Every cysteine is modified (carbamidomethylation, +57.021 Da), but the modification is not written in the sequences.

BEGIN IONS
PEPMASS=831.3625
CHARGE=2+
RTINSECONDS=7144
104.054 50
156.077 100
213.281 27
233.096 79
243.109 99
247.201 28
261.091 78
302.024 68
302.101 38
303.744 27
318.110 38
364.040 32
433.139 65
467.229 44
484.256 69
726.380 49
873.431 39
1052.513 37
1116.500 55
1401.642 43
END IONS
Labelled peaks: 156.077 y1 +H, 243.109 y2 +S, 484.256 y4 +QL, 726.380 y6 +EI, 873.431 y7 +M[Oxidation], 1116.500 y9 +NE, 1401.642 y12 +GDL, 261.091 b2 +ME, 318.110 b3 +G, 433.139 b4 +D, 467.229 y4-17, 233.096 a2, 302.101 internal EGD, 104.054 Imm-M
Top candidate: MEGDLNEM[Oxidation]EIQLSH
Confidence in the match: 0.99
Mods: oxidation on M8
Theoretical neutral mass: 1660.7073 Da
Share of listed intensity explained: 79%
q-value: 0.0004
Neutral mass: 1660.710 Da
Specificity: one end was not made by the enzyme

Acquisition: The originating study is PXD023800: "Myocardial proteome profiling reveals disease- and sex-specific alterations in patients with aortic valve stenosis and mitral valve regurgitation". Sample origin: Homo sapiens. Recorded for this sample: run type: pooled QC; method: Q Exactive HF-X, label-free data-dependent acquisition, unfractionated. The digestion used trypsin. The method of fragmentation was HCD.